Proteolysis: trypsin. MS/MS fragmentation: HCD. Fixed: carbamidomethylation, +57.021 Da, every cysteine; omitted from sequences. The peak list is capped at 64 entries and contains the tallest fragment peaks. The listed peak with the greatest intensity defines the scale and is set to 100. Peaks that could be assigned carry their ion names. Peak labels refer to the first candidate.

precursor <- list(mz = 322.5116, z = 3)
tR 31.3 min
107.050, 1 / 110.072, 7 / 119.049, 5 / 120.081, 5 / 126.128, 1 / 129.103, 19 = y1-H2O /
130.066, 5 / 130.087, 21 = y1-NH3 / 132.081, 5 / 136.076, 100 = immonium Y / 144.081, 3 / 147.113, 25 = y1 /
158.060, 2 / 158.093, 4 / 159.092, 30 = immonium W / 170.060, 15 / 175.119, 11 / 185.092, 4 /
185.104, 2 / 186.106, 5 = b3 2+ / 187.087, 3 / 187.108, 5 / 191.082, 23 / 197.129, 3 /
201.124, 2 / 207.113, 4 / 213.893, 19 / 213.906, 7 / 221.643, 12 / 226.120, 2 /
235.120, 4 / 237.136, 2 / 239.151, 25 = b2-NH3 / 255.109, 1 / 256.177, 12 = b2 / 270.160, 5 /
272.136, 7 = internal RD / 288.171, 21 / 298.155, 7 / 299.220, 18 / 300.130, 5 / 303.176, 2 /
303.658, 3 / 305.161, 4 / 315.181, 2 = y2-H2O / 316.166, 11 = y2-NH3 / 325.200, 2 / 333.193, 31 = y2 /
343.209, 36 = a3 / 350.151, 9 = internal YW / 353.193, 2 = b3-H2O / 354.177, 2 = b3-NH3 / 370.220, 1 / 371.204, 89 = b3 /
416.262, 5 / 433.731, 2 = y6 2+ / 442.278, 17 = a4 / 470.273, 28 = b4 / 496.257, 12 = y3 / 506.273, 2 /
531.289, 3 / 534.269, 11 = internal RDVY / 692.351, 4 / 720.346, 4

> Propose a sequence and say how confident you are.
VRDVYWK (0.99)

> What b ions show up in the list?
b2, b3 and b4.

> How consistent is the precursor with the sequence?
Error -0.1 ppm vs. calculated m/z 322.5116.

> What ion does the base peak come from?
What appears at m/z 136.076 is immonium Y, namely the immonium ion of tyrosine.

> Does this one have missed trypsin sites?
Yes, 1; the enzyme did not cut after R2.